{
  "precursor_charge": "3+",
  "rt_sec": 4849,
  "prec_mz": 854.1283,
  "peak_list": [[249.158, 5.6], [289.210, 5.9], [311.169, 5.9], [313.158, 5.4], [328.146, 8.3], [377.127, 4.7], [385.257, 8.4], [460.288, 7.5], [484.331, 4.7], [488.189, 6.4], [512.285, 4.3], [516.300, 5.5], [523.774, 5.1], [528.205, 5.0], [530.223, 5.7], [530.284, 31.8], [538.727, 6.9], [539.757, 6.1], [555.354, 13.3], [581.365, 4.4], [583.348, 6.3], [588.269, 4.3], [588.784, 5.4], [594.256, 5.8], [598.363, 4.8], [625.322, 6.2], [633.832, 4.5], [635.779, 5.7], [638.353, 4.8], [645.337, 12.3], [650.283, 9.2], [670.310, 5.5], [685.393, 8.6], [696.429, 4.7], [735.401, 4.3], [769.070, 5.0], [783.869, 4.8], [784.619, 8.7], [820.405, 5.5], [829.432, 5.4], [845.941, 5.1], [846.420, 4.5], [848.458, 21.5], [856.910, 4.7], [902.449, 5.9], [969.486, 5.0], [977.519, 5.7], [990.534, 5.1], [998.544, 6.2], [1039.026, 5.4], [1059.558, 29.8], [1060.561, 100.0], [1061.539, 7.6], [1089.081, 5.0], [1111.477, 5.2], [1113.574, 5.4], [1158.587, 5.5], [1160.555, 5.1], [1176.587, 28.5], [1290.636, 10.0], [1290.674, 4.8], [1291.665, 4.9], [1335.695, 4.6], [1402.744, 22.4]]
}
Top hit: IIGEGLTYDDVLLVPNYSNVLPR
Reliability: 0.90
Close rivals: none
Chemical formula: C117H186N28O36
Theoretical neutral mass: 2559.3585 Da
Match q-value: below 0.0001
Protein's organism: Flavobacterium johnsoniae
Measured neutral mass: 2559.363 Da
Order taken from the database: I1-L6, T7-V11, P15-N16, L21-R23
Peak identities: y3 (385.257); y4 (484.331); y9(2+) (530.284); a6 (555.354); b6 (583.348); y5 (598.363); y6 (685.393); b8-18 (829.432); y7 (848.458); y9 (1059.558); b11-18 (1158.587); b11 (1176.587); b13 (1402.744)

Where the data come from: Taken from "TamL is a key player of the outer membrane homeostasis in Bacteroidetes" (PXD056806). The sample was taken from Flavobacterium johnsoniae. Sample details: medium: CYE medium. The protease used was trypsin. Instrument of acquisition: timsTOF Pro.